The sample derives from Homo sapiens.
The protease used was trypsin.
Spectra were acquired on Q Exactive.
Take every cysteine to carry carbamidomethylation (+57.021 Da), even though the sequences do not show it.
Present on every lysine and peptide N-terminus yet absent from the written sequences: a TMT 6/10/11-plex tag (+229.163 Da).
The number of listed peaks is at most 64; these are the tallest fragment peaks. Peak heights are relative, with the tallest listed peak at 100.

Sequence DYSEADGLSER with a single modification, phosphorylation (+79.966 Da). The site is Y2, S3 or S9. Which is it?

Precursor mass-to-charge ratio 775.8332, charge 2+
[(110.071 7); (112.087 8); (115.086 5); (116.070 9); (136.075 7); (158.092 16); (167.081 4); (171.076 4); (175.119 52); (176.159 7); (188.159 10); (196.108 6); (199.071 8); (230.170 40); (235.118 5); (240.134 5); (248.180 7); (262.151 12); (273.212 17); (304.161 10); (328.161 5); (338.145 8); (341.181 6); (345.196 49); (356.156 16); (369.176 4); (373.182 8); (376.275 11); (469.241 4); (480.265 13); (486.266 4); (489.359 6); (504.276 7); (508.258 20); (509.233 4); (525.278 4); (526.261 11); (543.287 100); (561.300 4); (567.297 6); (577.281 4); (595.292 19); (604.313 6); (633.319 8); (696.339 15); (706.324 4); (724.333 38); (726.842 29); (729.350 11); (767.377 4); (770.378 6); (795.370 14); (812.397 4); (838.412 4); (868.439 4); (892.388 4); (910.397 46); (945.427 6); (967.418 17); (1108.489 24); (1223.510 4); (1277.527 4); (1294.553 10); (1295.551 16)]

The ions b3 at 595.292, b4 at 724.333 and b6 at 910.397 fit S9 and not S3. Compatible with b2 at 508.258, b4 at 724.333 and b6 at 910.397: S9. Not compatible: Y2. site: S9 | peptide: DYSEADGLS(ph)ER.

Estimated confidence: 99%
Ion assignments:
- y1, 175.12
- y2, 304.16
- b1, 345.20
- b2, 508.26
- b3, 595.29
- b4, 724.33
- b5, 795.37
- b6, 910.40
- b7, 967.42
- y1-NH3, 158.09
- y3-H3PO4, 373.18
- y4-H3PO4, 486.27
- y5-H3PO4, 543.29
- y7-H3PO4, 729.35
- y9-H3PO4, 945.43
- y10-H3PO4, 1108.49
- b3-H2O, 577.28
- b4-H2O, 706.32
- b6-H2O, 892.39
- a2, 480.27
- a3, 567.30
- a4, 696.34
- a5, 767.38
- parent-H3PO4(2+), 726.84
- imm R-NH3, 112.09
- imm Y, 136.08
- cleaved tag, 230.17